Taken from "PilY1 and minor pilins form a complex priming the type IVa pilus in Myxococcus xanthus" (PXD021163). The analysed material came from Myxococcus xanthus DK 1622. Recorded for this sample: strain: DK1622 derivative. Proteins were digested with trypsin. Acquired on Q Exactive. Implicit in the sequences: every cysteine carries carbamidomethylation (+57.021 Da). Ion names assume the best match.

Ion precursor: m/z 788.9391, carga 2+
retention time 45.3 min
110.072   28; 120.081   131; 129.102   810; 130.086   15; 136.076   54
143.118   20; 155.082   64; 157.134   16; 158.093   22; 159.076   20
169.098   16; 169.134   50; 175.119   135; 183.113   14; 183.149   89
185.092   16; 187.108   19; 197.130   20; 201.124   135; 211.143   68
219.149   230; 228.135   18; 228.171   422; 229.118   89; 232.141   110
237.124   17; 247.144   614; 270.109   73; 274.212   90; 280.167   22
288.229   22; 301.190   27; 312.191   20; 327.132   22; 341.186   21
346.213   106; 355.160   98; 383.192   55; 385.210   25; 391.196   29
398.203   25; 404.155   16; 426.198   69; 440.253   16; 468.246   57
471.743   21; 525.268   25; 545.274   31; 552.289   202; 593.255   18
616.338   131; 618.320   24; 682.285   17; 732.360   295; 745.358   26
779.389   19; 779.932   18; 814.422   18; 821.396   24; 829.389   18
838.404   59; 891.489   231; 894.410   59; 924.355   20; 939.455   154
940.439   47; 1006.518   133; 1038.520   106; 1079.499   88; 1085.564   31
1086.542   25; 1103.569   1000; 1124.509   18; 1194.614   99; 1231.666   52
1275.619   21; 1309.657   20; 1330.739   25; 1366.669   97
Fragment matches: y1 175.119; y9 891.489; y10 1006.518; y11 1103.569; y11²⁺ 552.289; y12 1231.666; y12²⁺ 616.338; y13 1330.739; b2 247.144; b3 346.213; y1-NH3 158.093; y11-H2O 1085.564; y11-NH3 1086.542; a2 219.149; prec-H2O²⁺ 779.932; int(TG) 159.076; int(TV-H2O) 183.113; int(TV) 201.124; int(VK) 228.171; int(PDG) 270.109; int(KPDG) 398.203; int(VKPD) 440.253; imm. F 120.081
Best hit: FVVKPDGSTVLTGTR, 90%
Molecular formula: C70H117N19O22
Calculated monoisotopic mass: 1575.8621 Da
Error: +1.0 ppm
Backbone bonds with an ion: 6 of 14
Precursor neutral mass: 1575.864 Da
Order not fixed by the main ion series: F1-V2, G7-T14
Further peaks fit a co-eluting peptide: IPGDGVVTGYGTVEGR, charge 2, m/z 788.90; its peaks: b2 211.143; y2 232.141; b4 383.192; y6 618.320; y8 838.404; y9 939.455; y10 1038.520; y12 1194.614; y14 1366.669